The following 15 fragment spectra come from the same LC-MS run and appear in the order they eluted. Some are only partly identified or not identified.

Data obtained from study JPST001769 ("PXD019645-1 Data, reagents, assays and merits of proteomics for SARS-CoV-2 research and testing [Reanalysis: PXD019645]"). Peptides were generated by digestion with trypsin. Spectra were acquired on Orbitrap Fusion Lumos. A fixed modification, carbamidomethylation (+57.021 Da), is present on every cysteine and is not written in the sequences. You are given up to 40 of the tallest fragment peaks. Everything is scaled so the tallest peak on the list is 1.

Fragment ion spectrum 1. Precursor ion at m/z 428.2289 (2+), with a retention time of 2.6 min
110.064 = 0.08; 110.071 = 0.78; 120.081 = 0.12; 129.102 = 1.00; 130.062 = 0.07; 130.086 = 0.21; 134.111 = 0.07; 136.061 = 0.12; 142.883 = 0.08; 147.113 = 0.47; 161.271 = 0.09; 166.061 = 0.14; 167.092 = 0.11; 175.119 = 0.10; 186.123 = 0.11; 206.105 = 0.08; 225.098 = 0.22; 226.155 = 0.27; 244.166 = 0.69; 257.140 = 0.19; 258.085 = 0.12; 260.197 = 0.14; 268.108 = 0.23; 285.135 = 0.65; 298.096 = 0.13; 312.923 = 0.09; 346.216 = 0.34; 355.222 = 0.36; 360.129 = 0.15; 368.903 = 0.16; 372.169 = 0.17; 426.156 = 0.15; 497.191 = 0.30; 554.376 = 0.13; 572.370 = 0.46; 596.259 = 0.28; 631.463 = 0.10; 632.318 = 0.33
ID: HCQAVLK, 70%
Labelled peaks:
m/z 110.071: H immonium
m/z 129.102: y1-H2O
m/z 130.086: y1-NH3
m/z 147.113: y1
m/z 260.197: y2
m/z 298.096: b2
m/z 426.156: b3
m/z 497.191: b4
m/z 596.259: b5

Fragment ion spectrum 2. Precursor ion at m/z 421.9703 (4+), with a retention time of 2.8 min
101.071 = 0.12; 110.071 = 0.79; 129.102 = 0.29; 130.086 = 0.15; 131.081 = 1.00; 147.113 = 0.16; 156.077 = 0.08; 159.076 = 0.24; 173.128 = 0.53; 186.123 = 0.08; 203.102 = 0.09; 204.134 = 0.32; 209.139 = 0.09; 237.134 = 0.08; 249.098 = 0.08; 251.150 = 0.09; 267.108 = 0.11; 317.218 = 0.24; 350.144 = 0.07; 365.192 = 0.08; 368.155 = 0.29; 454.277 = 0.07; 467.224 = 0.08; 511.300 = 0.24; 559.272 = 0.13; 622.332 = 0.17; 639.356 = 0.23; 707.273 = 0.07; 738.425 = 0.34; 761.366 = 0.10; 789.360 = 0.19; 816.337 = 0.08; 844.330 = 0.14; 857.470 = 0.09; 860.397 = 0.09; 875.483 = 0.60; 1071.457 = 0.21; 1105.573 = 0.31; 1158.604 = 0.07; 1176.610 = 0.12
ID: not identified

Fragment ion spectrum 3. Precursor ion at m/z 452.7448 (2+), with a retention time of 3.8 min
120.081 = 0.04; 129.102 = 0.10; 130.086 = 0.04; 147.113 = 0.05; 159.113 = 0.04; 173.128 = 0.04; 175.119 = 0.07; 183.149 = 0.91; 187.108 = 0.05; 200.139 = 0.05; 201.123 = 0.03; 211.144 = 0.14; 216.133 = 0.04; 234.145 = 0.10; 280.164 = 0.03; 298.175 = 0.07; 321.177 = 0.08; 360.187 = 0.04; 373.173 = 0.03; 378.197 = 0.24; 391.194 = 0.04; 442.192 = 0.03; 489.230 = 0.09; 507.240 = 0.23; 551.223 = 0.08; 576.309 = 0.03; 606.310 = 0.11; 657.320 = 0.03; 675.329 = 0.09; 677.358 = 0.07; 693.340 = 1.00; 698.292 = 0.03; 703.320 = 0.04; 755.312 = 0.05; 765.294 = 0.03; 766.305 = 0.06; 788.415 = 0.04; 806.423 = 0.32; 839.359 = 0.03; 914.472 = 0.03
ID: none found

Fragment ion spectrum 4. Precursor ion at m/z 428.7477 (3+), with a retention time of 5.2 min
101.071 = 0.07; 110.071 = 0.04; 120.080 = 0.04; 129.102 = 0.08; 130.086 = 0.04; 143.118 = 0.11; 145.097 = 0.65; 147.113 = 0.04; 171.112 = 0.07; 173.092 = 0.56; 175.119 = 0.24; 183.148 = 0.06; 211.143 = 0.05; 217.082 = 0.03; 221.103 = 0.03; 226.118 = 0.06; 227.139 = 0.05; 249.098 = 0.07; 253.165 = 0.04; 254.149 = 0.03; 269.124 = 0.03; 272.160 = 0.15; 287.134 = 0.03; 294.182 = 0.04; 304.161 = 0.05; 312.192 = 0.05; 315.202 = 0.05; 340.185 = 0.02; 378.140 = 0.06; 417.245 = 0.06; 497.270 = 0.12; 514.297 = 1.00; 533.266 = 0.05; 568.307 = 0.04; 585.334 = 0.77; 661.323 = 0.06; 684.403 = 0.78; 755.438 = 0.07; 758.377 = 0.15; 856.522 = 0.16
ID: no peptide assigned

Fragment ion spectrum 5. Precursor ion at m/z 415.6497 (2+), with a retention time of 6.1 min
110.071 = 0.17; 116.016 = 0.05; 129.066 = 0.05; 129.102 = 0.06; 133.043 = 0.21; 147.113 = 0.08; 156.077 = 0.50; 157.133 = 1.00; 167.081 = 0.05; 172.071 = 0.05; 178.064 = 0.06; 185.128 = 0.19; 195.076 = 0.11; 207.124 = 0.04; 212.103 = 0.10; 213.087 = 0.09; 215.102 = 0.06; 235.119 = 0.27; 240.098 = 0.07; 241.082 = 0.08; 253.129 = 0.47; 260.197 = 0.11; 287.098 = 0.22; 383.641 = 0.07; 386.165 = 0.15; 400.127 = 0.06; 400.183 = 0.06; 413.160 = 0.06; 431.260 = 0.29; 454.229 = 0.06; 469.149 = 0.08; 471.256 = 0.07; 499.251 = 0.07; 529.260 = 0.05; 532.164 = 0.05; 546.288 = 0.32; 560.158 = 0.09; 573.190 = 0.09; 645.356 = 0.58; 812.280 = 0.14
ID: not identified

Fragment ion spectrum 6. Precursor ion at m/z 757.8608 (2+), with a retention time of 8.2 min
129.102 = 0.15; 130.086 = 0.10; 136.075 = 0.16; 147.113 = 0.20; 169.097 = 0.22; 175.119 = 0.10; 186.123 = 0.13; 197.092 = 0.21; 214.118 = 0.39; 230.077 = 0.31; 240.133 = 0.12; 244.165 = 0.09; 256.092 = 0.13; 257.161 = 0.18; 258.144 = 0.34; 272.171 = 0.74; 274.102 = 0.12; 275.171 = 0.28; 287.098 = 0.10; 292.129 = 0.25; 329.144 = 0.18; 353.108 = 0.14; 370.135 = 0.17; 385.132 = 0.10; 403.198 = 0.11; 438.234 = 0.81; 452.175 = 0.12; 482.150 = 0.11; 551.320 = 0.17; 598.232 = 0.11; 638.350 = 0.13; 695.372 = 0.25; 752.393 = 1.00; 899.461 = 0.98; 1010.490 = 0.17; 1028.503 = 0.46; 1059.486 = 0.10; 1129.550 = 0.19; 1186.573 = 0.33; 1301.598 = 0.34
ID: unassigned

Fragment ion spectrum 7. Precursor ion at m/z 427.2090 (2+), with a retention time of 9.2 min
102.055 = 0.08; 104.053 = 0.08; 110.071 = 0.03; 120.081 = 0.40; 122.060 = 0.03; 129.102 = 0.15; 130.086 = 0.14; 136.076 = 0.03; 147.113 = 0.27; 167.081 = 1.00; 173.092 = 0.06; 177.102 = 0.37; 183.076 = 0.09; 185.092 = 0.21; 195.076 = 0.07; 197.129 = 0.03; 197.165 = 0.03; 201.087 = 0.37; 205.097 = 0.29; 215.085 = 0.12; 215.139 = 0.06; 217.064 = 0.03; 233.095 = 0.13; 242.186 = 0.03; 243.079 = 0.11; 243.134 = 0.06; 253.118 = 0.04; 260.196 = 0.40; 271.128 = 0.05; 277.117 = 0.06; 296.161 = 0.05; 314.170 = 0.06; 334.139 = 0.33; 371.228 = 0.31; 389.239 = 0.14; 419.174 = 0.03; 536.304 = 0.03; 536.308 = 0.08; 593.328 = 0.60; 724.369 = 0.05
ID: EMGFELK, 99%
Monoisotopic mass: 852.4051 Da
Intensity explained: 64%
Labelled peaks:
m/z 102.055: a1
m/z 104.053: M immonium
m/z 120.081: F immonium
m/z 129.102: y1-H2O
m/z 130.086: y1-NH3
m/z 147.113: y1
m/z 177.102: int. GF-CO
m/z 205.097: int. GF
m/z 215.139: int. EL-CO
m/z 233.095: a2
m/z 242.186: y2-H2O
m/z 243.079: b2-H2O
m/z 243.134: int. EL
m/z 260.196: y2
m/z 277.117: int. FE
m/z 334.139: int. GFE
m/z 371.228: y3-H2O
m/z 389.239: y3
m/z 536.308: y4
m/z 593.328: y5
m/z 724.369: y6

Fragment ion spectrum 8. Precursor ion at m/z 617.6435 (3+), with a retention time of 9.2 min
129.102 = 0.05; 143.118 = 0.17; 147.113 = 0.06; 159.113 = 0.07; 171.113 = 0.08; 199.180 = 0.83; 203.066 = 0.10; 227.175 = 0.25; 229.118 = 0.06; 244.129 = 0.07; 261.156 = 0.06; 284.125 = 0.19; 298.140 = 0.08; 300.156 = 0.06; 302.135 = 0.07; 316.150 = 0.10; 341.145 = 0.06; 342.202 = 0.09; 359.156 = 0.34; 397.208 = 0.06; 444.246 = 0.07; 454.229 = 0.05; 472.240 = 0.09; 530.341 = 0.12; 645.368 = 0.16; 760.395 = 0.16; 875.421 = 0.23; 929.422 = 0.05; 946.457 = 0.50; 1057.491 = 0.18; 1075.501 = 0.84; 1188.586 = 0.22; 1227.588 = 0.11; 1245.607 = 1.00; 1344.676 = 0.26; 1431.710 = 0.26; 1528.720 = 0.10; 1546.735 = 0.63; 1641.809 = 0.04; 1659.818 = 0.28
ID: unknown

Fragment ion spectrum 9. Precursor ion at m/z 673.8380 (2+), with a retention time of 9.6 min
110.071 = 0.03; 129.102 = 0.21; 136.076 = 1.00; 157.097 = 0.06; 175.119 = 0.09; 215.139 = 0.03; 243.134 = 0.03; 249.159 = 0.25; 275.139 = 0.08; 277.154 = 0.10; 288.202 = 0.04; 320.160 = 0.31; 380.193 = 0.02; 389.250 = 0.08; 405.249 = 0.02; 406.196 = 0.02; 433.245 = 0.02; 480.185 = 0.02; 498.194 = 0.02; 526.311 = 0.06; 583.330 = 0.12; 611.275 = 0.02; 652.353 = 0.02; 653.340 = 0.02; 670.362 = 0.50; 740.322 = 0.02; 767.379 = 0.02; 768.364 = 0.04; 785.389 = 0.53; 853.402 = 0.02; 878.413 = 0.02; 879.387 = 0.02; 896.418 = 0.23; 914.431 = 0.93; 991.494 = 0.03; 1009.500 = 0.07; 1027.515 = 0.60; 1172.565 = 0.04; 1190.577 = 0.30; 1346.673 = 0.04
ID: no peptide assigned

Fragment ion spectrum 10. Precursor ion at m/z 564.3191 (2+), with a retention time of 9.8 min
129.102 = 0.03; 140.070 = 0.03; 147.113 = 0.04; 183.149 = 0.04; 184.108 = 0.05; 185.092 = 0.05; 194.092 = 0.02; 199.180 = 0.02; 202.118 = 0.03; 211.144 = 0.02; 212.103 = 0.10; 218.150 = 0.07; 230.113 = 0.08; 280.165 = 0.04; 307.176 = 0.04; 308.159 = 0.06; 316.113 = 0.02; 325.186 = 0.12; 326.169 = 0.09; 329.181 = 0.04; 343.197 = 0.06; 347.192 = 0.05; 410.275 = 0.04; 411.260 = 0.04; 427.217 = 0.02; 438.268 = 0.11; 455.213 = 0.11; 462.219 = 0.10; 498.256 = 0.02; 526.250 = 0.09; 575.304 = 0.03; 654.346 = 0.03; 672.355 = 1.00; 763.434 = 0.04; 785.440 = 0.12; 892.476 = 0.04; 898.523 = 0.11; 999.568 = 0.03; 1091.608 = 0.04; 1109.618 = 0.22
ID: none found

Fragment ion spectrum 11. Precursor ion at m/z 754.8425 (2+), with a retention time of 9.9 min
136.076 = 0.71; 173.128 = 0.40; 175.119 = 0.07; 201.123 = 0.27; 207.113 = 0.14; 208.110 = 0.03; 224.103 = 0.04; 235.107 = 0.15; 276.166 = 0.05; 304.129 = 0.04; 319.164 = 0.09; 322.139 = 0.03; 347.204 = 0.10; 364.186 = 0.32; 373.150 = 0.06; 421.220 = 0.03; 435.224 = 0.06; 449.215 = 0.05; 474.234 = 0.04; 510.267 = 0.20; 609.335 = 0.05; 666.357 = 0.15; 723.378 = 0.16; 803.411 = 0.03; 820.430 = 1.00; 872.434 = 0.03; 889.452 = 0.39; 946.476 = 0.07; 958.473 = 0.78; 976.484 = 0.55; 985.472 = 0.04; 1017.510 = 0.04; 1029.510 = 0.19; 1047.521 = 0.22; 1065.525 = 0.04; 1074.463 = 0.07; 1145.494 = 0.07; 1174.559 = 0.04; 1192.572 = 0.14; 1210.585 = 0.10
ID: unknown

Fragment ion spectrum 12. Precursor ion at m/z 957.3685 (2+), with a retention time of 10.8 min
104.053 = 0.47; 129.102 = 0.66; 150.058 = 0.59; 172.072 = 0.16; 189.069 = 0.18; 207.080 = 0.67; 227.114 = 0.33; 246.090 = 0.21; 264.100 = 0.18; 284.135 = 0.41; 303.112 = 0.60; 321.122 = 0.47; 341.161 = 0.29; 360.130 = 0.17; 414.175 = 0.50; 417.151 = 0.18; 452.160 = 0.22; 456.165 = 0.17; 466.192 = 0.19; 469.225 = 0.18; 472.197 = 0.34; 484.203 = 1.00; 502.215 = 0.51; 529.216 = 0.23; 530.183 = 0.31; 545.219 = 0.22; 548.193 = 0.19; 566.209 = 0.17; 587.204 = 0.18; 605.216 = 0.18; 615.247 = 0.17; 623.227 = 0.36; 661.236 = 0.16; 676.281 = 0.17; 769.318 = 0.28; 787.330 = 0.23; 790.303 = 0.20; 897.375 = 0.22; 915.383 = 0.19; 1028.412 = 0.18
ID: none found

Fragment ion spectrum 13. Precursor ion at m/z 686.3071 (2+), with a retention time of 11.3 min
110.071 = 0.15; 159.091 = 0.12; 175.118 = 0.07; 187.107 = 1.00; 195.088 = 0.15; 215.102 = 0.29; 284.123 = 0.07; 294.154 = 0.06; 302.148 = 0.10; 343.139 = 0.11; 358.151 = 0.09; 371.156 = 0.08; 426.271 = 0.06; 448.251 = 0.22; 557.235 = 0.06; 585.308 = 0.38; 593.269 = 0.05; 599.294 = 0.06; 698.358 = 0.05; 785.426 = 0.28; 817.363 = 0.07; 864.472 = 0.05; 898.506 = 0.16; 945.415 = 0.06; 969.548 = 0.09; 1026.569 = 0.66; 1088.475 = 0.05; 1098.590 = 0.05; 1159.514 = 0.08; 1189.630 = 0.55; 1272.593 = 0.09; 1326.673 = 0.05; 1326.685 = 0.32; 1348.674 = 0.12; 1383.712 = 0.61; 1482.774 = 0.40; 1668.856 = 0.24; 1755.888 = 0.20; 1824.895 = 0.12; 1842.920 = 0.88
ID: not identified

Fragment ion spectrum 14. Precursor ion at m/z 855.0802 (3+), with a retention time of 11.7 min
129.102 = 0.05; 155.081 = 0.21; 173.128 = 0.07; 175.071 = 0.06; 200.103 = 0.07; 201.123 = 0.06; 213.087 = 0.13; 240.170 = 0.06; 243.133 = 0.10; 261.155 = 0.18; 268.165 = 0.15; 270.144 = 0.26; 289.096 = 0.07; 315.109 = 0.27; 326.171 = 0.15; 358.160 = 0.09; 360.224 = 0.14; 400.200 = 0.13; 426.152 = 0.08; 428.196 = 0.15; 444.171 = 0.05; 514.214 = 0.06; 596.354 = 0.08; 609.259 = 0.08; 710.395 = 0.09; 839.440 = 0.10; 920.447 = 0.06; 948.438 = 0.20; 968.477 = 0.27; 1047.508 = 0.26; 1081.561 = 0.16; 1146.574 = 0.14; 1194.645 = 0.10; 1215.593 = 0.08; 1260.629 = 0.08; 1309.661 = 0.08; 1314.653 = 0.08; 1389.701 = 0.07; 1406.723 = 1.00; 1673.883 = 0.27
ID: no confident match

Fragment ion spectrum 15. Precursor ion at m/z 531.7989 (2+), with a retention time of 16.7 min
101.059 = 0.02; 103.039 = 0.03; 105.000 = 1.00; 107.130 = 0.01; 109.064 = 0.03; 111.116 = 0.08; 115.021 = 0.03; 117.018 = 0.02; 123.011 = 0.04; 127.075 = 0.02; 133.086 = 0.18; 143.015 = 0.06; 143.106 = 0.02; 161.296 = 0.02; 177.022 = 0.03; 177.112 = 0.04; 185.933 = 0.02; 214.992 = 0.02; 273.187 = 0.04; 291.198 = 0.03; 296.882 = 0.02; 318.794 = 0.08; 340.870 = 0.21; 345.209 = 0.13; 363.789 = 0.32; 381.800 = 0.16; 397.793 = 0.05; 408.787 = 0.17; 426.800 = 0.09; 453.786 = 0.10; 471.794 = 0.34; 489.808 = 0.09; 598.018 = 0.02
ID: no confident match